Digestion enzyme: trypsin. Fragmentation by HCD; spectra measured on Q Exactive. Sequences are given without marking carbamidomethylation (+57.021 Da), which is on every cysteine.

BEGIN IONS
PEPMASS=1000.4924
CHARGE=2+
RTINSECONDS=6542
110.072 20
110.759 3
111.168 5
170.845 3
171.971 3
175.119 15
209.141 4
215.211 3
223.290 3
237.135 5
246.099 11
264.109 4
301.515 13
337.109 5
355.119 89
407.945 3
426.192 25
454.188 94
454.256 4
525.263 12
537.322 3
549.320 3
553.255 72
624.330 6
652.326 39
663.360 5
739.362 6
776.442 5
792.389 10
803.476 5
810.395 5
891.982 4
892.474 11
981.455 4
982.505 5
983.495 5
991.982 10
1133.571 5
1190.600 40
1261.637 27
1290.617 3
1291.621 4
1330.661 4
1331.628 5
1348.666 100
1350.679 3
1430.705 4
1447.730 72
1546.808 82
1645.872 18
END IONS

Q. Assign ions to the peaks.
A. {"immonium H": 110.072, "y1+": 175.119, "HV-CO internal": 209.141, "HV internal": 237.135, "b3-H2O+": 337.109, "b3+": 355.119, "a4+": 426.192, "b4+": 454.188, "a5+": 525.263, "y4+": 549.320, "b5+": 553.255, "a6+": 624.330, "b6+": 652.326, "y5+": 663.360, "b7+": 739.362, "y6+": 776.442, "b8-H2O+": 792.389, "b8+": 810.395, "y16++": 891.982, "b10+": 981.455, "prec-NH3++": 991.982, "y9+": 1133.571, "y10+": 1190.600, "y11+": 1261.637, "y12-H2O+": 1330.661, "y12-NH3+": 1331.628, "y12+": 1348.666, "y13-NH3+": 1430.705, "y13+": 1447.730, "y14+": 1546.808, "y15+": 1645.872}

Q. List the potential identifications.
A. GCHVVVSAGNNELNFQVR
How sure: firm

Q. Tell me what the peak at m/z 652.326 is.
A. m/z 652.326 corresponds to b6+, i.e. the first 6 residues (GCHVVV), charge 1+.